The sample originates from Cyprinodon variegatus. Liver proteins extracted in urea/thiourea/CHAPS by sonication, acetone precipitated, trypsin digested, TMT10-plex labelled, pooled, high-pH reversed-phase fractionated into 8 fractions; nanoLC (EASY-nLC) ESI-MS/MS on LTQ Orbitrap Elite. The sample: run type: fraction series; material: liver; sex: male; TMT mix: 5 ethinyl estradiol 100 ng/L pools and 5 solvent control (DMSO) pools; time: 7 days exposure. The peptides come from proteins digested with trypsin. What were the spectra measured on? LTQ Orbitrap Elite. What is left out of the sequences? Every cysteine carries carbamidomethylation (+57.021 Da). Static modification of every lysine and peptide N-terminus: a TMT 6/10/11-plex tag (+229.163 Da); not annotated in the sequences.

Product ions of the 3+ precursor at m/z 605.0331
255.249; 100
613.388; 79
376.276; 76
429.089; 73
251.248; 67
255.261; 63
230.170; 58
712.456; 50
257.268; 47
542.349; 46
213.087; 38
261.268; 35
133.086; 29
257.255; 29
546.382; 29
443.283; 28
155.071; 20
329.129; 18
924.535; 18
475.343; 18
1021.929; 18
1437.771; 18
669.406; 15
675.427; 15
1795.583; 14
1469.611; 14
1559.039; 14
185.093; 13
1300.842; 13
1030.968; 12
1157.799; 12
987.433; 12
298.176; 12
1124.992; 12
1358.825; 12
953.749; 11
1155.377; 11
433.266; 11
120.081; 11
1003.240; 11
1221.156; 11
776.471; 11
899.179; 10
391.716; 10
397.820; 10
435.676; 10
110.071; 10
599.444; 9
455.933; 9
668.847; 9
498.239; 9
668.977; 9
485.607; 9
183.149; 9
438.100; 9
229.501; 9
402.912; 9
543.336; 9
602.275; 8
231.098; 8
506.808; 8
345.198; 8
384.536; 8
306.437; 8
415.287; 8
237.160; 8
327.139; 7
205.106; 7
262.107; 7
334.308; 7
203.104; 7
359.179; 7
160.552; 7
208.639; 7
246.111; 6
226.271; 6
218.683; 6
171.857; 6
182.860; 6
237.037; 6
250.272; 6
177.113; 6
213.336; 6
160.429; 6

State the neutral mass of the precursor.
The value is 1812.077 Da, the product of (m/z − 1.00728) and 3.

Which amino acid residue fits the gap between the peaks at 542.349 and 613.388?
The gap is 71.039, which matches alanine (A), residue mass 71.037.

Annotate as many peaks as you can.
y1 376.276
y2 475.343
y3 546.382
y4 675.427
y5 776.471
b2 443.283
b3 542.349
b4 613.388
b5 712.456
b7 924.535
a2 415.287
cleaved tag 230.170

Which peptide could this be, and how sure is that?
#1 NVVAVPDITEAVK | very strong

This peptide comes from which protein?
Glycerol-3-phosphate dehydrogenase [NAD(+)] (A0A3Q2DAX6), residues 72 to 84.